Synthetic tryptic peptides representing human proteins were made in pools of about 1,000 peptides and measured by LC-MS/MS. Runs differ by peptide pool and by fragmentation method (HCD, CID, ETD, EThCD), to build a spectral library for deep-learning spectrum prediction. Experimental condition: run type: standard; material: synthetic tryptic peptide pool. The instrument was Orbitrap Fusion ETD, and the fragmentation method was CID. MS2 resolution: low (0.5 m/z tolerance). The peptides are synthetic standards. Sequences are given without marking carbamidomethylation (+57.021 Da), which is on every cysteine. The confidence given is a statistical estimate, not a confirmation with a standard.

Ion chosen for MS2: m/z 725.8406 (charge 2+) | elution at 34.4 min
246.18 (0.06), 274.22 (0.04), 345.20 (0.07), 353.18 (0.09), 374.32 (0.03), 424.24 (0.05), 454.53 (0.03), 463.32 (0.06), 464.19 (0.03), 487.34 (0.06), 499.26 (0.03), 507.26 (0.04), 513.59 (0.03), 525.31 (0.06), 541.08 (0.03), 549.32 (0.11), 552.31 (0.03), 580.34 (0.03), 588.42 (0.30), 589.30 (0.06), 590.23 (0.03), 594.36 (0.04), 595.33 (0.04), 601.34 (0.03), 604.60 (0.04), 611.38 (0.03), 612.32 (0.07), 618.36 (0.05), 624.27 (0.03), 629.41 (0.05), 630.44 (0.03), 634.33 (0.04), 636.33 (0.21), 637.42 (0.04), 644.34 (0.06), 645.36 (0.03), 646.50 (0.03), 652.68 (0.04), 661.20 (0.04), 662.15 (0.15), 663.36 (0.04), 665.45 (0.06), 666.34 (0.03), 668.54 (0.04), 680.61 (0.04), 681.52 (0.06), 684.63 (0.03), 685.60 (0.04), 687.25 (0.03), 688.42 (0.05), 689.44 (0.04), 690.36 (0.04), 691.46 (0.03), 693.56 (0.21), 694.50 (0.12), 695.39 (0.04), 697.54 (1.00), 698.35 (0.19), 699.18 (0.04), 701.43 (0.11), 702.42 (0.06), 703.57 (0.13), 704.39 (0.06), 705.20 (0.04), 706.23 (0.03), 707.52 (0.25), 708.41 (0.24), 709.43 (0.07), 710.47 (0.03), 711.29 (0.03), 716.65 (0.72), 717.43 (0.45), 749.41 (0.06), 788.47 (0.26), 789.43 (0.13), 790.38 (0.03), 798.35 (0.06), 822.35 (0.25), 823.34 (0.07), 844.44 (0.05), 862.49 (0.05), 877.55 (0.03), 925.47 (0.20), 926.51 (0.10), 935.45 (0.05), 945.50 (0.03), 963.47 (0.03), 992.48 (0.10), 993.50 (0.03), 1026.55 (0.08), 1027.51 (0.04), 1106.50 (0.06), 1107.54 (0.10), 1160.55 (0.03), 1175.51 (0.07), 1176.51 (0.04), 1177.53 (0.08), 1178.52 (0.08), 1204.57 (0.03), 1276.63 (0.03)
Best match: CLANGLWSGSETR
Conf.: firm
Other possibilities: n/a
Calculated monoisotopic mass: 1449.6671 Da
Matched intensity: 27%
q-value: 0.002
Neutral mass: 1449.667 Da
Order not shown by the fragments: C1-L2, G9-E11
Assignments: 246.18 [a2+], 274.22 [b2+], 345.20 [b3+], 499.26 [b5-NH3+], 549.32 [y5+], 601.34 [a6+], 611.38 [b6-H2O+], 612.32 [b6-NH3+], 618.36 [y6-H2O+], 629.41 [b6+], 636.33 [y6+], 637.42 [y6+ M+1], 716.65 [prec-H2O++], 798.35 [b7-NH3+], 822.35 [y7+], 823.34 [y7+ M+1], 935.45 [y8+], 992.48 [y9+], 993.50 [y9+ M+1], 1106.50 [y10+], 1160.55 [y11-NH3+], 1175.51 [b11+], 1176.51 [b11+ M+1], 1177.53 [y11+], 1276.63 [b12+]